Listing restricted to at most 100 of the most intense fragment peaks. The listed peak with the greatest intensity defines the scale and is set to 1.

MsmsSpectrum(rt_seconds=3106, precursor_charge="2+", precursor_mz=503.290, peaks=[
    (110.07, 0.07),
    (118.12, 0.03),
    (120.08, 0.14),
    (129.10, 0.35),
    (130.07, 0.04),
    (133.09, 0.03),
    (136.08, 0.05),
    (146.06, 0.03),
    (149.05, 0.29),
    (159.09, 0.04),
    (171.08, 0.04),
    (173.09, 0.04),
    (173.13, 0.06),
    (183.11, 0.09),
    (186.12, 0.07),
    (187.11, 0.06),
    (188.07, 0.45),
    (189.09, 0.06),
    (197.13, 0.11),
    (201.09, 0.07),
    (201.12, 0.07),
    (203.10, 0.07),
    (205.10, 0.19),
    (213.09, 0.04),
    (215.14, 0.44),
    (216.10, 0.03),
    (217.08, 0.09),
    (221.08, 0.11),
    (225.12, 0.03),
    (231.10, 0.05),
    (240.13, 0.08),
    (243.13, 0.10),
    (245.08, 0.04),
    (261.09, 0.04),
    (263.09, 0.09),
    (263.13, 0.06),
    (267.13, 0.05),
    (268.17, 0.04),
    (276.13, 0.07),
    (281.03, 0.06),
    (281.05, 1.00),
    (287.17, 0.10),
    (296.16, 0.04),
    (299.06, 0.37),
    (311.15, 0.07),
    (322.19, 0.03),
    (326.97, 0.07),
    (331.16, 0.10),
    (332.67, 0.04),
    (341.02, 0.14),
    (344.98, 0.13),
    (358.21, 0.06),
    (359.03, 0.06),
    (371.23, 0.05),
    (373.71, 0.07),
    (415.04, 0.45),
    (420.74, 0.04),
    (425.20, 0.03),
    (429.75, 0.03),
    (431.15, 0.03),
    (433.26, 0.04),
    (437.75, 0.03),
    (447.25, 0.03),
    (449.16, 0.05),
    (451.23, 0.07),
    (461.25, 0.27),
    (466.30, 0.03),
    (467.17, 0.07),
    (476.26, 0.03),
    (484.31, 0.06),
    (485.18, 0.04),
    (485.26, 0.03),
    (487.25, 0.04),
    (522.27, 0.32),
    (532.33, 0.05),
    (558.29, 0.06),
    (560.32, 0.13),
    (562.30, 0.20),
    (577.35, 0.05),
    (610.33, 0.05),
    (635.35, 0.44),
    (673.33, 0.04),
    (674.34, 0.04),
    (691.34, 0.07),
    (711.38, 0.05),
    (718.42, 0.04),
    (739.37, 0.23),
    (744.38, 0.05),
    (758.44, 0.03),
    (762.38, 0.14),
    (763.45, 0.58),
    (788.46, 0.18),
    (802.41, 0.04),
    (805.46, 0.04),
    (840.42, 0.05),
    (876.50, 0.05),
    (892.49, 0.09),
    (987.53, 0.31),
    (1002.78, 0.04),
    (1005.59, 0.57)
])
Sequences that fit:
1. LEKLAERF [very high, 99%]
Modifications: none
Elemental formula: C46H76N12O13
Bond coverage: 6 of 7
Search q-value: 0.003
Annotated peaks: 322.19 = y2 | 451.23 = y3 | 522.27 = y4 | 635.35 = y5 | 763.45 = y6 | 892.49 = y7 | 243.13 = b2 | 371.23 = b3 | 484.31 = b4 | 373.71 = y6-NH3^2 | 437.75 = y7-H2O^2 | 225.12 = b2-H2O | 466.30 = b4-H2O | 215.14 = a2 | 120.08 = imm. F

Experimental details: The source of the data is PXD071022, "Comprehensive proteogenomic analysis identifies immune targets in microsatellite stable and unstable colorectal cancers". The sample was sourced from Homo sapiens. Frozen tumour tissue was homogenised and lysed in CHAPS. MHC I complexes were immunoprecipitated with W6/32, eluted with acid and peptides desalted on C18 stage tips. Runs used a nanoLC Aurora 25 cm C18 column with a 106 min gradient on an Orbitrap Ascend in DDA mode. Experimental condition: material: primary tumor tissue (large intestine); clinical group: colorectal adenocarcinoma; extract: HLA class I peptides (W6/32 immunoprecipitation). There was no protease digestion in this experiment. Spectra were acquired on Orbitrap Ascend.